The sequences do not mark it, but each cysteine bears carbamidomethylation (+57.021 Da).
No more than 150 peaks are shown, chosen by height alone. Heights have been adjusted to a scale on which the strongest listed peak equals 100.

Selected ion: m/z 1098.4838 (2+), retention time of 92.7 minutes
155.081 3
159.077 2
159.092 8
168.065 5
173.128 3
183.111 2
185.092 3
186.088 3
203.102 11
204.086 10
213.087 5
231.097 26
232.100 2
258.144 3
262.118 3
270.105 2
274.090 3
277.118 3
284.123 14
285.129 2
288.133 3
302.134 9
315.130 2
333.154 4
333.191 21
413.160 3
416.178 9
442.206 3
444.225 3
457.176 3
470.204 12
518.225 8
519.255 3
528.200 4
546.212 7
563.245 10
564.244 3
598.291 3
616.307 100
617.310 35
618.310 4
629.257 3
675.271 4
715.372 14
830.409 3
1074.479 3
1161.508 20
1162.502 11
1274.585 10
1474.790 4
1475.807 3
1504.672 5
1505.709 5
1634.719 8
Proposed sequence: TEANFETEISEDDVPGEWK (99%)
Elemental formula: C95H138N22O38; Monoisotopic mass: 2194.9542 Da; Error: -0.5 ppm; From protein: Titin isoform X1 (ttn.1, A0AC58GHJ4); Protein positions: 5686-5704; Residues whose order the peaks leave open: T1-E2, T7-E8, E11-D12, G16-E17, W18-K19
Peak annotations: internal PG (155.08); imm W (159.09); internal AN (186.09); a2+ (203.10); b2-H2O+ (213.09); b2+ (231.10); b2+ M+1 (232.10); internal NF (262.12); internal FE (277.12); b3-H2O+ (284.12); b3-H2O+ M+1 (285.13); b3+ (302.13); internal EAN (315.13); internal ANF (333.15); y2+ (333.19); b4+ (416.18); y3-H2O+ (444.23); internal PGEW (470.20); y4+ (519.26); b5-NH3+ (546.21); b5+ (563.25); b5+ M+1 (564.24); y5-H2O+ (598.29); y5+ (616.31); y5+ M+1 (617.31); y5+ M+2 (618.31); y6+ (715.37); y7+ (830.41); y9+ (1074.48); y10+ (1161.51); y10+ M+1 (1162.50); y11+ (1274.59); y13+ (1504.67)

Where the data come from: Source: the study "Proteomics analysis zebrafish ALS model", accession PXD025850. Material from Danio rerio was analysed. The sample: material: whole larvae; time: 6 days post fertilization. Peptides were produced with trypsin as the protease. Data acquired on Q Exactive.